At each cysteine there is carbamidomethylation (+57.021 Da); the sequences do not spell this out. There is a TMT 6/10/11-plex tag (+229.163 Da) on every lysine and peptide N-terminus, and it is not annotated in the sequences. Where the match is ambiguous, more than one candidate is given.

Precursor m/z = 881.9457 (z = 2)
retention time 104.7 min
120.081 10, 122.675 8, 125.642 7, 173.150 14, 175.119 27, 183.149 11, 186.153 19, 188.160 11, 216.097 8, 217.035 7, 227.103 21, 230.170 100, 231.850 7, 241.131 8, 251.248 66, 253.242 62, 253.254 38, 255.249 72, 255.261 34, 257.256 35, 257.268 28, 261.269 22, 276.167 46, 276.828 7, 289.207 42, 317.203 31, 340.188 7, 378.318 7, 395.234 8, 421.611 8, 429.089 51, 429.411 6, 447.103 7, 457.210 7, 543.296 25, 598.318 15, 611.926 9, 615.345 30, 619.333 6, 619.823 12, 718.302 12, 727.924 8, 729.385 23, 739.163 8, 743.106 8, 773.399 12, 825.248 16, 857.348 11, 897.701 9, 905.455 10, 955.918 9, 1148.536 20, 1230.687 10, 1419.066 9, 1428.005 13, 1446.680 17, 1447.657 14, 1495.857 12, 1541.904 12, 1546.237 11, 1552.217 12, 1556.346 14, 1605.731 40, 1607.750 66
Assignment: SPEFTNENPLETR (0.99)
Modified residues: only the fixed ones | Molecular formula: C73[13C]4H120N19[15N]O27 | Error: +1.8 ppm | Intensity explained: 32% | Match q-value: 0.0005 | Protein match: Sodium/potassium-transporting ATPase subunit alpha (A0A3Q2FU86) | Species: Cyprinodon variegatus
Labelled peaks:
120.08 imm F
175.12 y1
230.17 tag ion
276.17 y2
289.21 a1
317.20 b1
340.19 internal PLE
543.30 b3
598.32 y5-NH3
615.35 y5
718.30 internal PEFTNE
729.39 y6
773.40 b5-H2O
905.46 b6
1148.54 b8
1446.68 y12

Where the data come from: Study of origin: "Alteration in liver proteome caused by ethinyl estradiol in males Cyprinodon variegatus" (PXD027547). The sample under study is from Cyprinodon variegatus. Recorded for this sample: run type: fraction series; material: liver; sex: male; TMT mix: 5 ethinyl estradiol 100 ng/L pools and 5 solvent control (DMSO) pools; time: 7 days exposure. Peptides were generated by digestion with trypsin. The spectra were recorded on LTQ Orbitrap Elite.